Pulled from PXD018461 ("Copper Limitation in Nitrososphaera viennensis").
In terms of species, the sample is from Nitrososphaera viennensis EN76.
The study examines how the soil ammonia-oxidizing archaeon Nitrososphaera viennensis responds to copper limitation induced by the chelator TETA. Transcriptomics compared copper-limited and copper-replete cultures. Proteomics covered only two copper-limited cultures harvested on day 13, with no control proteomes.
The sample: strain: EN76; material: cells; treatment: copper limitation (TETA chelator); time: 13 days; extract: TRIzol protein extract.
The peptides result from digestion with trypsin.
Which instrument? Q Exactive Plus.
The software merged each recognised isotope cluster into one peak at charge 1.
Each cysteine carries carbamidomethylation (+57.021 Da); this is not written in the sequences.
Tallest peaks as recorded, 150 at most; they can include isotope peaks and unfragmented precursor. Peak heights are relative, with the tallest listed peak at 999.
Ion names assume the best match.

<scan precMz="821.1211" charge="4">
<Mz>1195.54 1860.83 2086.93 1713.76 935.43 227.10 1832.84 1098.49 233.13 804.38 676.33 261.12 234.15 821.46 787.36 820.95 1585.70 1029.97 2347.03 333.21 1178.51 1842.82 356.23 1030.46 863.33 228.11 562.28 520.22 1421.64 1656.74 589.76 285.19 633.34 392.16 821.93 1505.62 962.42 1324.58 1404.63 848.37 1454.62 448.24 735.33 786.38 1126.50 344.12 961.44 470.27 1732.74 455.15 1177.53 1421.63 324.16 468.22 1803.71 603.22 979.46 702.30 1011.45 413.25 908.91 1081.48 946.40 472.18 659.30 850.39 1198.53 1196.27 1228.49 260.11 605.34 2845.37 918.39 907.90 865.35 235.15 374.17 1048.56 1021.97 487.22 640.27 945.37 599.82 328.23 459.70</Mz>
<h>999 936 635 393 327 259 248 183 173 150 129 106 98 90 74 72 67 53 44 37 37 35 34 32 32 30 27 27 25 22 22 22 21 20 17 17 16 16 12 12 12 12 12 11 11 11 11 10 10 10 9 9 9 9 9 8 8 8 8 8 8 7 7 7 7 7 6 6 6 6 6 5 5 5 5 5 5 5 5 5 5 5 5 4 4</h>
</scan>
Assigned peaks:
  234.15 y2
  333.21 y3
  448.24 y4
  562.28 y5
  676.33 y6
  804.38 y7
  935.43 y8
  468.22 y8^2
  1098.49 y9
  1195.54 y10
  1324.58 y11
  1421.64 y12
  285.19 b3
  356.23 b4
  413.25 b5
  470.27 b6
  633.34 b7
  850.39 b9
  1126.50 b11
  1585.70 b15
  1656.74 b16
  1713.76 b17
  1860.83 b18
  2086.93 b20
  2347.03 b22
  659.30 y6-17
  786.38 y7-18
  787.36 y7-17
  918.39 y8-17
  459.70 y8-17^2
  1177.53 y10-18
  1178.51 y10-17
  589.76 y10-17^2
  1454.62 y26-18^2
  848.37 b17-18^2
  1842.82 b18-18
  605.34 a7
  1832.84 a18
  227.10 PE internal
  233.13 PY-28 internal
  260.11 MQ internal
  261.12 PY internal
  324.16 PEP internal
  344.12 NND internal
  374.17 FPE internal
  392.16 PYM internal
  472.18 QNND internal
  487.22 PEPY internal
  520.22 PYMQ internal
  228.11 PE internal M+1
  235.15 y2 M+1
Match: KGVAGGYGCFESRTDAGFPEPYMQNNDVSK (99%)
Mods: only the fixed ones
Chemical formula: C141H209N39O48S2
Precursor error: -0.0 ppm
Matched intensity: 91%
Bonds covered: 21 of 29
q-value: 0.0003
Protein's organism: Nitrososphaera viennensis
Order not shown by the fragments: K1-V3, G8-C9, F10-E11, S12-D15, S29-K30